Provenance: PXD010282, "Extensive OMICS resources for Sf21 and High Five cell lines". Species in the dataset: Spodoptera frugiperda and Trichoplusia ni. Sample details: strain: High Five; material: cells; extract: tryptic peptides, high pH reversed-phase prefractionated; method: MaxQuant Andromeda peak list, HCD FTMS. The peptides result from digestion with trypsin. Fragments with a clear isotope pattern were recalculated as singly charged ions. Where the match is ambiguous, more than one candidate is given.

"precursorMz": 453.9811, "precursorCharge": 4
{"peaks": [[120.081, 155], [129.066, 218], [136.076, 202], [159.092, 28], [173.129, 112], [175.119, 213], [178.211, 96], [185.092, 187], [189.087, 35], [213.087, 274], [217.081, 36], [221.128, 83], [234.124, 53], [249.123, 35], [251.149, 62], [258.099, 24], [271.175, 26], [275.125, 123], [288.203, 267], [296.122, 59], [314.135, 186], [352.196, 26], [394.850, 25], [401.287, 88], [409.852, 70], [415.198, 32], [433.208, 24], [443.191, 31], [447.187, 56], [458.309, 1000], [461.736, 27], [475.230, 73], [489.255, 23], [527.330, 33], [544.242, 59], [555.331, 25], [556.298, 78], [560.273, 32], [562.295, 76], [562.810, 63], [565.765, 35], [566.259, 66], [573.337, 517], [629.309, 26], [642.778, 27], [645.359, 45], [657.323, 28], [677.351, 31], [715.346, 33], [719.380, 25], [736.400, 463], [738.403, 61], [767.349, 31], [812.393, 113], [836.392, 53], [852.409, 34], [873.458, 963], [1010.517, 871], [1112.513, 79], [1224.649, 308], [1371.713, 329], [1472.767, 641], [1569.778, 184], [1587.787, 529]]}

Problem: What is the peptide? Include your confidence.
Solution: GAPDTFTLHHYN[Deamidated]GLIR [high, 90%] / GAPDTFTLHHYN[Deamidated]GLLR [very low, 10%]

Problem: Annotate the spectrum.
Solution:
y1 175.119
y2 288.203
y3 401.287
y4 458.309
y5 573.337
y6 736.400
y7 873.458
y8 1010.517
y10 1224.649
y11 1371.713
y12 1472.767
y13 1587.787
b2 129.066
y2-NH3 271.175
y6-NH3 719.380
y11-H2O++ 677.351
y13-H2O 1569.778
int PD-CO 185.092
int DT-CO 189.087
int PD 213.087
int DT 217.081
int TF-CO 221.128
int TF 249.123
int LH 251.149
int HH 275.125
int PDT-H2O 296.122
int PDT 314.135
int TLH 352.196
int TLHH 489.255
imm(F) 120.081
imm(Y) 136.076

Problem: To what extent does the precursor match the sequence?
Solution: -0.1 ppm, based on a calculated m/z of 453.9811.

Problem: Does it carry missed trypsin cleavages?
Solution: Zero missed sites.